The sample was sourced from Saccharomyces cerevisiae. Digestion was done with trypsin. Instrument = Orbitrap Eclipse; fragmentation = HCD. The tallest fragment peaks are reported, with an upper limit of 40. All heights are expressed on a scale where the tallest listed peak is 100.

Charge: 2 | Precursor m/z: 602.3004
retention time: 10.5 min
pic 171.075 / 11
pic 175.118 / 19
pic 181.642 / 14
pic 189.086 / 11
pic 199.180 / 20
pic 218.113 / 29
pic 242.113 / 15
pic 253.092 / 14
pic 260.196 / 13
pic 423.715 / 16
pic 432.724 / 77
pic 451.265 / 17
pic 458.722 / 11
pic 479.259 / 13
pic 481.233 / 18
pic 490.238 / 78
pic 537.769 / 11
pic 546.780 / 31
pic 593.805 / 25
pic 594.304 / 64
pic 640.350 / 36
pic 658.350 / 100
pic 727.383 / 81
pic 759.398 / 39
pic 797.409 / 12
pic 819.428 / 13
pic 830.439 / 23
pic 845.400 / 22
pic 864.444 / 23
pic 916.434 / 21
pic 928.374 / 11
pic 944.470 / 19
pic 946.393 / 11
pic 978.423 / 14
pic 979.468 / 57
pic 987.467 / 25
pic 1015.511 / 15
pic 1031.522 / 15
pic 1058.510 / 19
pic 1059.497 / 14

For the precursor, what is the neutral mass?
Neutral mass = 2 × (m/z − 1.00728) = 1202.586 Da.

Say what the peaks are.
y1 +R at 175.12; y6 at 658.35; y7 +T at 759.40; y8 +A at 830.44; y9 +N at 944.47; y10 +A at 1015.51; b2 +ST at 189.09; b2-H2O at 171.08; b3-H2O at 242.11

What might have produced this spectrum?
STANATPVETGR
Assignment confidence: 99%

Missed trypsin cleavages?
No site was missed.

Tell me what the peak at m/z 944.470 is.
You are looking at y9 at m/z 944.470, which corresponds to the last 9 residues (NATPVETGR), charge 1+.

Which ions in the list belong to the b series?
b2.

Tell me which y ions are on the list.
y1, y6, y7, y8, y9 and y10.